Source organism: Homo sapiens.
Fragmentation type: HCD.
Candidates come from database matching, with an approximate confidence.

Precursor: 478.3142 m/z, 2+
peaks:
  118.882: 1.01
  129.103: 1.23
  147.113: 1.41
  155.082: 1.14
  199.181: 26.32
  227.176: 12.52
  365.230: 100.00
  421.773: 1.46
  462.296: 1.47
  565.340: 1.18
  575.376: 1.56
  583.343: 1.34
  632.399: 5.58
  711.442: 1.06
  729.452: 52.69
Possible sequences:
  LLPGITTLK (99%)
Mods: none; Theoretical neutral mass: 954.6114 Da; Precursor mass error: +2.6 ppm; Protein: PiggyBac transposable element-derived protein 1 (PGBD1, Q96JS3); Residues: 161-169; Protein's organism: Homo sapiens
Explained peaks: y1-18 = 129.103; y1 = 147.113; internal-PG = 155.082; a2 = 199.181; b2 = 227.176; y7^2+ = 365.230; y8^2+ = 421.773; y4 = 462.296; y5 = 575.376; internal-PGITTL = 583.343; y6 = 632.399; y7-18 = 711.442; y7 = 729.452